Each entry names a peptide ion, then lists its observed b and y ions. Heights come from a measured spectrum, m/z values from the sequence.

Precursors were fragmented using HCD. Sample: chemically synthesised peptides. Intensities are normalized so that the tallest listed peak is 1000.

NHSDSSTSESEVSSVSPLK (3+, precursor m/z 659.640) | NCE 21
1. {147.113, 121} y1
2. {252.109, 33} b2
3. {357.250, 267} y3
4. {408.745, 67} y8²⁺
5. {444.282, 440} y4
6. {473.181, 110} b9²⁺
7. {516.697, 173} b10²⁺
8. {516.782, 42} y10²⁺
9. {541.200, 25} b5
10. {543.350, 133} y5
11. {581.218, 344} b11²⁺
12. {624.820, 33} y12²⁺
13. {630.382, 382} y6
14. {630.752, 388} b12²⁺
15. {674.268, 196} b13²⁺
16. {717.414, 1000} y7
17. {729.280, 77} b7
18. {810.835, 78} b16²⁺
19. {816.312, 53} b8
20. {816.483, 479} y8
21. {915.903, 45} b18²⁺
22. {945.354, 170} b9
23. {945.525, 100} y9
24. {1161.429, 259} b11

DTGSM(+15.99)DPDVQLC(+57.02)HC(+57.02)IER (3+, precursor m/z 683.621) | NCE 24
1. {175.119, 20} y1
2. {217.082, 155} b2
3. {274.103, 15} b3
4. {304.162, 6} y2
5. {361.135, 52} b4
6. {437.687, 6} y6²⁺
7. {494.229, 34} y7²⁺
8. {508.171, 20} b5
9. {558.258, 41} y8²⁺
10. {577.276, 25} y4
11. {607.792, 133} y9²⁺
12. {623.198, 44} b6
13. {665.306, 45} y10²⁺
14. {713.832, 1000} y11²⁺
15. {714.335, 362} y5
16. {771.345, 513} y12²⁺
17. {844.863, 358} y13²⁺
18. {874.366, 59} y6
19. {888.379, 251} y14²⁺
20. {916.890, 767} y15²⁺
21. {987.450, 38} y7
22. {1115.508, 39} y8
23. {1214.577, 21} y9
24. {1426.657, 6} y11

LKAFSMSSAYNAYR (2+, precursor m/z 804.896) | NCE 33
1. {175.119, 498} y1
2. {242.186, 328} b2
3. {313.223, 225} b3
4. {338.182, 100} y2
5. {409.219, 115} y3
6. {748.354, 279} y13²⁺
7. {844.395, 194} y7
8. {931.427, 542} y8
9. {1062.467, 323} y9
10. {1149.499, 855} y10
11. {1296.568, 653} y11
12. {1367.605, 1000} y12

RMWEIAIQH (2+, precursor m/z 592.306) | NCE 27
1. {156.077, 1000} y1
2. {284.135, 121} y2
3. {358.681, 14} b5²⁺
4. {394.200, 73} b6²⁺
5. {397.219, 56} y3
6. {450.742, 33} b7²⁺
7. {468.257, 52} y4
8. {474.228, 10} b3
9. {581.341, 28} y5
10. {603.271, 88} b4
11. {716.355, 126} b5
12. {787.392, 325} b6
13. {900.476, 512} b7
14. {1027.503, 20} y8
15. {1028.535, 879} b8

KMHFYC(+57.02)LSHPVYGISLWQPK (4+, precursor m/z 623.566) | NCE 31
1. {147.113, 86} y1
2. {199.104, 26} b3²⁺
3. {244.166, 647} y2
4. {279.655, 44} y4²⁺
5. {336.197, 82} y5²⁺
6. {372.224, 94} y3
7. {379.713, 46} y6²⁺
8. {397.202, 94} b3
9. {434.186, 31} b6²⁺
10. {467.558, 78} b11³⁺
11. {521.913, 28} b12³⁺
12. {540.920, 46} b13³⁺
13. {544.270, 54} b4
14. {558.303, 848} y4
15. {602.773, 389} b9²⁺
16. {607.625, 54} b15³⁺
17. {651.300, 77} b10²⁺
18. {671.388, 305} y5
19. {700.834, 240} b11²⁺
20. {707.333, 32} b5
21. {707.346, 32} b17³⁺
22. {758.420, 783} y6
23. {782.365, 213} b12²⁺
24. {810.876, 1000} b13²⁺
25. {867.418, 242} b14²⁺
26. {910.934, 127} b15²⁺
27. {928.525, 48} y8
28. {1067.480, 33} b8
29. {1091.588, 76} y9
30. {1204.539, 89} b9

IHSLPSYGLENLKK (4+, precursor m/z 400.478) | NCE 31
1. {147.113, 381} y1
2. {194.650, 21} y3²⁺
3. {248.825, 14} y6³⁺
4. {251.150, 810} b2
5. {251.671, 17} y4²⁺
6. {274.663, 60} b5²⁺
7. {275.208, 334} y2
8. {316.192, 76} y5²⁺
9. {318.179, 39} b6²⁺
10. {322.187, 55} y8³⁺
11. {338.182, 835} b3
12. {372.734, 252} y6²⁺
13. {383.549, 35} y10³⁺
14. {388.292, 192} y3
15. {401.245, 1000} y7²⁺
16. {451.266, 729} b4
17. {482.777, 256} y8²⁺
18. {502.335, 359} y4
19. {526.293, 74} y9²⁺
20. {548.319, 12} b5
21. {574.819, 27} y10²⁺
22. {631.377, 838} y5
23. {635.351, 120} b6
24. {744.461, 138} y6
25. {801.483, 503} y7
26. {964.546, 15} y8
27. {1051.578, 13} y9

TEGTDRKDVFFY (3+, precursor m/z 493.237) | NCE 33
1. {182.081, 1000} y1
2. {231.098, 504} b2
3. {288.119, 44} b3
4. {329.150, 471} y2
5. {452.212, 116} b8²⁺
6. {487.758, 102} y7²⁺
7. {501.746, 260} b9²⁺
8. {575.280, 241} b10²⁺
9. {575.286, 241} y4
10. {624.306, 295} y10²⁺
11. {688.828, 147} y11²⁺
12. {903.417, 106} b8
13. {974.509, 25} y7
14. {1002.485, 67} b9
15. {1149.553, 29} b10